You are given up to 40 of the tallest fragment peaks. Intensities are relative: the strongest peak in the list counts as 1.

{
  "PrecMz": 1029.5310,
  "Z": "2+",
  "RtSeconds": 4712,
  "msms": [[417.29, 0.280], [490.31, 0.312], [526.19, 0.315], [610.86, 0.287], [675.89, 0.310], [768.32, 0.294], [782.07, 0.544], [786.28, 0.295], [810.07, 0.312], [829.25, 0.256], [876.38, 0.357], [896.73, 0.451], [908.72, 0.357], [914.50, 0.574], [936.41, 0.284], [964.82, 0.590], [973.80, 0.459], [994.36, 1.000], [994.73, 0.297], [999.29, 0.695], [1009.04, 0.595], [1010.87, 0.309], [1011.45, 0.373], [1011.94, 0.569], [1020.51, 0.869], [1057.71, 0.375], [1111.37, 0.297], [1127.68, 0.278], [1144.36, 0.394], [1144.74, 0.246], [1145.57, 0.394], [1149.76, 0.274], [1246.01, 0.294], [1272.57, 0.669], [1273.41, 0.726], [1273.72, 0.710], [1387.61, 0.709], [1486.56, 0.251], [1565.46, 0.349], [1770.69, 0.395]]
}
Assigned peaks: 417.29 [y3], 768.32 [b8-H2O], 782.07 [y6], 786.28 [b8], 914.50 [b9], 1020.51 [p-H2O++], 1057.71 [y9], 1144.36 [y10], 1272.57 [y11], 1387.61 [y12], 1486.56 [y13], 1770.69 [b17]
Ranking:
  GKATLTVDKSSSTAYMELR: 75%
  GKATLTVDKSSSATYMELR: 15%
Another sequence also explains some of the peaks.

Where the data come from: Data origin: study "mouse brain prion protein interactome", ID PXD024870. Organism of origin: Mus musculus. Conditions of this sample: material: brain; genotype: Prnp knockout; treatment: formaldehyde perfusion crosslinking; extract: PrP co-immunoprecipitate (D18 antibody). The digest was prepared with trypsin. Precursors were fragmented using CID; instrument: Orbitrap Fusion ETD. Low-resolution MS/MS; allow 0.5 m/z on fragment masses.